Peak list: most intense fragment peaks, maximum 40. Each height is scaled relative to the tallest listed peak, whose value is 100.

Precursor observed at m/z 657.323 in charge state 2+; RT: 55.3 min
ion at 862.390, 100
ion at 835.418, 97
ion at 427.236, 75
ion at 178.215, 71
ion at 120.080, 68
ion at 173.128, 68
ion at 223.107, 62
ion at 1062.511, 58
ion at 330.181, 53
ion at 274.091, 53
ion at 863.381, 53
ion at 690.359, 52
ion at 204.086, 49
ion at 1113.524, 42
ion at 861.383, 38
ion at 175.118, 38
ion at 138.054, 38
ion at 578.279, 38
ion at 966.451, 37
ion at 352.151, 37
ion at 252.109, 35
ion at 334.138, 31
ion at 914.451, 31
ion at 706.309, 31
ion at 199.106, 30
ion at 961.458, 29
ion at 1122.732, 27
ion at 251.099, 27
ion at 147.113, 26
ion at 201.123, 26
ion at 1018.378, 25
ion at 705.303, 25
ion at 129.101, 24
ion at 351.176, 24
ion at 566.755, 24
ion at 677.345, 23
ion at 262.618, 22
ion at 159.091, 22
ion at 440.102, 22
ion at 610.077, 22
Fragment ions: 147.113 (y(1) +K), 578.279 (y(5)), 677.345 (y(6) +V), 835.418 (y(8) +SA), 966.451 (y(9) +M), 1113.524 (y(10) +F), 201.123 (b(2) +VT), 129.101 (y(1)-18), 330.181 (b(3)-18), 173.128 (a(2)), 120.080 (immonium F)
Candidate: VTFMSAVSSQEK
Match confidence: confident, 99%
Other candidates: none
Mods: none
Molecular formula: C56H92N14O20S
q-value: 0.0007
Source protein: Leucyl-cystinyl aminopeptidase (LNPEP, Q9UIQ6)
Measured neutral mass: 1312.631 Da

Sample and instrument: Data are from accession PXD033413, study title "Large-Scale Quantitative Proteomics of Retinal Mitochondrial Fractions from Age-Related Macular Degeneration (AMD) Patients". Sample from Homo sapiens. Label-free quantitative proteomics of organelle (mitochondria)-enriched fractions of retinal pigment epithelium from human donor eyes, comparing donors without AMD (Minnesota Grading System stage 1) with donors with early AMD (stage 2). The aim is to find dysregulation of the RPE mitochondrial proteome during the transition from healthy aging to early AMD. Conditions of this sample: material: retinal pigment epithelium, organelle-enriched fraction; clinical group: early AMD (Minnesota Grading System stage 2). Proteins were subjected to digestion with trypsin. Spectrometer: Orbitrap Fusion Lumos.